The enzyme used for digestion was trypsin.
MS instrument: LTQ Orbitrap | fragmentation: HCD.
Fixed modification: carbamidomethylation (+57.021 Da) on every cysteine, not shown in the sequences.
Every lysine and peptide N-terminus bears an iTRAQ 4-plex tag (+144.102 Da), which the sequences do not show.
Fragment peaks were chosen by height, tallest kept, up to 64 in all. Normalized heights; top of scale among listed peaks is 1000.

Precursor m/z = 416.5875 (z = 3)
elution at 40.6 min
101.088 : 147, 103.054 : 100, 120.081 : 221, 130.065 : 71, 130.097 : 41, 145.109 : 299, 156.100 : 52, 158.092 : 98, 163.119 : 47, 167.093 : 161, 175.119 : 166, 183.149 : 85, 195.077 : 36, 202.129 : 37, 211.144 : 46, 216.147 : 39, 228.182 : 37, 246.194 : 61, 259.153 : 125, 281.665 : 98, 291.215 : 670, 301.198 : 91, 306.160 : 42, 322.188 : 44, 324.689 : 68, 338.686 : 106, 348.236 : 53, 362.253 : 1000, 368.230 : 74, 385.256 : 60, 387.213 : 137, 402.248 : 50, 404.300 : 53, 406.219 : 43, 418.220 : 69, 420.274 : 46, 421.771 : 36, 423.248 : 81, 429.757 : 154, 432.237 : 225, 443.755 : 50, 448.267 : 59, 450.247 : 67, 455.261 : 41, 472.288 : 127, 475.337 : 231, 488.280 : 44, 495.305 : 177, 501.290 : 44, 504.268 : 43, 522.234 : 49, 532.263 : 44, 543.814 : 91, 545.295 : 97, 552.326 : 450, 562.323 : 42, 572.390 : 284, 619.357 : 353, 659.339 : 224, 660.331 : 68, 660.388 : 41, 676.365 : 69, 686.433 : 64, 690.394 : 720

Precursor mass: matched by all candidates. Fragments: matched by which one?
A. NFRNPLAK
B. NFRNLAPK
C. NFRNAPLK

Select A (NFRNPLAK).

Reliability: 0.99
Ions assigned:
362.253  y2
291.215  y1
145.109  intact tag
572.390  y4
475.337  y3
659.339  b4-NH3
120.081  imm(F)
495.305  y7++
387.213  b5++
259.153  b1
338.686  b4++
281.665  b3++
545.295  b3-NH3
183.149  int. PL-CO
676.365  b4
418.220  int. FRN
686.433  y5
443.755  b6++
211.144  int. PL
406.219  b2
562.323  b3
421.771  y6++